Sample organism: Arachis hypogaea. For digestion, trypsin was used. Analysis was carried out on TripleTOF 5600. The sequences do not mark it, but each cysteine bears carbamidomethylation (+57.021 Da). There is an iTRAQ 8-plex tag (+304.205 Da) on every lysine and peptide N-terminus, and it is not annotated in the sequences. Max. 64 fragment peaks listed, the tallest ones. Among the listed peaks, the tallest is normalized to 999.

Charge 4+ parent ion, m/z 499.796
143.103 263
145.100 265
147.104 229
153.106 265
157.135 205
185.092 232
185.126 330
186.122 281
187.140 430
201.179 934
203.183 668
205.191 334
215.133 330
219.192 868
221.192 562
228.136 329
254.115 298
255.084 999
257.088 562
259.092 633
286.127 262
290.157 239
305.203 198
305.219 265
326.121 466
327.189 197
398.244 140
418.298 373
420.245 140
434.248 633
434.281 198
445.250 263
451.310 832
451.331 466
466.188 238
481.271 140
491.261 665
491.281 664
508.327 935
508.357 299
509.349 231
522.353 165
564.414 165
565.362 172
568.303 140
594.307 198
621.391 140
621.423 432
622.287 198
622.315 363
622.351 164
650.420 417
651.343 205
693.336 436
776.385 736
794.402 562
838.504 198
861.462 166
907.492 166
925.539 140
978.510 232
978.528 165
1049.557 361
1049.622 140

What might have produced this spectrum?
EGMATLAALNVLGK
Certainty: confident, 99%

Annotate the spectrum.
y1 (451.31); y3 (621.42); b1 (434.25); b2 (491.28); b3 (622.32); b5 (794.40); b6 (907.49); b7 (978.53); b8 (1049.56); b5-18 (776.39)

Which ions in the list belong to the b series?
b1, b2, b3, b5, b6, b7 and b8.

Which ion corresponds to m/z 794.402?
You are looking at b5 at m/z 794.402, which corresponds to the first 5 residues (EGMAT), charge 1+.